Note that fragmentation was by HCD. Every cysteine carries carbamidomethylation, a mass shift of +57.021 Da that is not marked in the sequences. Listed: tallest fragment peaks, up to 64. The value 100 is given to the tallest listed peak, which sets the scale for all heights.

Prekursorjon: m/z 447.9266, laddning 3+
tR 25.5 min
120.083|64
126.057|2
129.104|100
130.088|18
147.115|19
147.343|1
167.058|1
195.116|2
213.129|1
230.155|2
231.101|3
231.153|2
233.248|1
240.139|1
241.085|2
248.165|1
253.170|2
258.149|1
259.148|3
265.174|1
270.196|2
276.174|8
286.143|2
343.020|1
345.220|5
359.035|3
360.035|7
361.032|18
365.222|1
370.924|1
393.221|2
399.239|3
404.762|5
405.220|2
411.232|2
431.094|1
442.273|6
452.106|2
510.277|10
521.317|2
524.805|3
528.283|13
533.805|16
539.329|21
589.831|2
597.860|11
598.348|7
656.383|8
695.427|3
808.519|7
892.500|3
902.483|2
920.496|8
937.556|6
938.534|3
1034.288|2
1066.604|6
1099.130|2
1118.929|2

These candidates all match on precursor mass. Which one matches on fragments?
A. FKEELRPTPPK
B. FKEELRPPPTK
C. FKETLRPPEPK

B
In terms of matched b and y ions, the counts are 11 for A, 13 for B and 6 for C.

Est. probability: 0.99
Annotation:
129.104	y_1-H2O
120.083	imm. F
539.329	y_5
147.115	y_1
130.088	y_1-NH3
533.805	y_9²⁺
528.283	EELR internal
597.860	y_10²⁺
276.174	b_2
808.519	y_7
442.273	y_4
937.556	y_8
1066.604	y_9
345.220	y_3
404.762	y_7²⁺
524.805	y_9-H2O²⁺
695.427	y_6
399.239	ELR internal
259.148	b_2-NH3
270.196	LR internal
393.221	b_6-H2O²⁺
521.317	y_5-H2O
230.155	y_2-H2O
589.831	b_10-NH3²⁺
405.220	b_3
195.116	PP internal
240.139	KE-H2O internal
213.129	y_4-NH3²⁺
248.165	y_2
258.149	KE internal